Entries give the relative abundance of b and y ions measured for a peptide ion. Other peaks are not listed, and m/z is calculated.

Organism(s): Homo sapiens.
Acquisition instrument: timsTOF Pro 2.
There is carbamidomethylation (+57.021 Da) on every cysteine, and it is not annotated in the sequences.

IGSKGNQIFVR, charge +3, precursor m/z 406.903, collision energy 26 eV
421.256|100 y3
662.398|47 y5
833.463|42 y7
524.799|29 y9^2
534.340|27 y4
685.363|25 b7
481.283|10 y8^2
776.441|9 y6
557.304|8 b6

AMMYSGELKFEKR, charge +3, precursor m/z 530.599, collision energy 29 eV
547.304|100 y9^2
628.835|93 y10^2
694.356|89 y11^2
1093.600|74 y9
707.420|72 y5
503.788|59 y8^2
410.756|58 y6^2
579.325|53 y4
759.876|53 y12^2
303.214|48 y2
354.214|43 y5^2
1256.663|41 y10
820.504|40 y6
1006.568|39 y8
475.277|30 y7^2
432.257|10 y3
949.547|10 y7

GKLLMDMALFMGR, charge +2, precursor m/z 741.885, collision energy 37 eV
1071.478|100 y9
412.292|87 b4
940.438|87 y8
1184.562|87 y10
658.359|61 b6
299.208|50 b3
543.332|42 b5
623.333|42 y5
1297.646|42 y11
825.411|41 y7
694.370|26 y6
510.249|21 y4
973.521|21 b9
860.437|10 b8

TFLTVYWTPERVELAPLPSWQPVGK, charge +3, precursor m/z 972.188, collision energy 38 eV
590.330|100 y11^2
1108.615|98 y10
562.324|95 b5
463.255|86 b4
303.203|81 y3
952.025|73 y17^2
249.123|66 b2
898.478|64 y8
362.207|61 b3
811.914|58 b13^2
528.314|57 y5
1277.179|56 y22^2
1292.736|53 y12
554.811|51 y10^2
1012.514|51 b8
1002.549|50 y18^2
400.255|45 y4
838.978|43 y15^2
711.393|41 y13^2
1177.121|36 y20^2
1011.562|34 y9
725.387|28 b6
911.466|28 b7
1095.589|25 y19^2
868.456|15 b14^2
1179.652|15 y11
449.743|12 y8^2
903.975|12 b15^2
1057.570|11 b18^2
1226.655|11 y21^2
1333.721|11 y23^2

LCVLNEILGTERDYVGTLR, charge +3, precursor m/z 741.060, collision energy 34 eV
974.529|100 y17^2
274.122|88 b2
690.367|73 y12^2
924.994|66 y16^2
746.910|57 y13^2
868.452|48 y15^2
708.404|46 y6
811.431|42 y14^2
633.826|39 y11^2
842.444|33 b7
486.274|29 b4
373.190|28 b3
1054.544|28 y18^2